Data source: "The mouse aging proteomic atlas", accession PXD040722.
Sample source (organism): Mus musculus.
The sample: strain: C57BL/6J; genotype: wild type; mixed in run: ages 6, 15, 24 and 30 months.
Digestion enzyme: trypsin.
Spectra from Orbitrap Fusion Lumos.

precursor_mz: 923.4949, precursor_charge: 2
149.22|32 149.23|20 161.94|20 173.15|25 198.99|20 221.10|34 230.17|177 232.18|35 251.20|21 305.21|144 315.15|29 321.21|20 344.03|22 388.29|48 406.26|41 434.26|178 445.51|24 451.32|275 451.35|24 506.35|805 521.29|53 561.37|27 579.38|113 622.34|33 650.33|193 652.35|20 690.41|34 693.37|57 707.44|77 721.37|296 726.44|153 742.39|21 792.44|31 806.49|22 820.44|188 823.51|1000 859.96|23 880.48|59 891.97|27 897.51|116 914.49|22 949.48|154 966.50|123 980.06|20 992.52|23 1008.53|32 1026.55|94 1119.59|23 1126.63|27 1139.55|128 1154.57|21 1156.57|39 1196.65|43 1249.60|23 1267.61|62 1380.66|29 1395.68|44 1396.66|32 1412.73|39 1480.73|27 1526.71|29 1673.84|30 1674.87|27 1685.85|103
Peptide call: [TMTpro]-ESEAVEW[Trp->Kynurenin]QQK[TMTpro]
ID confidence: 90%
Theoretical neutral mass: 1844.9765 Da; Error: -0.7 ppm; Explained intensity: 45%; Cleavages seen: 9 of 9; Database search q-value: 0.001; Measured neutral mass: 1844.975 Da
Identified fragments:
intact tag	305.21
a1	406.26
b1	434.26
y1	451.32
b2	521.29
y2-H2O	561.37
y2	579.38
a3	622.34
b3	650.33
y3-NH3	690.41
a4	693.37
y3	707.44
b4	721.37
a5	792.44
b5	820.44
y4-NH3	880.48
y4	897.51
parent-H2O++	914.49
b6	949.48
y5-H2O	1008.53
y5	1026.55
b7	1139.55
y7	1196.65
b8-H2O	1249.60
b8	1267.61
b9	1395.68
y9	1412.73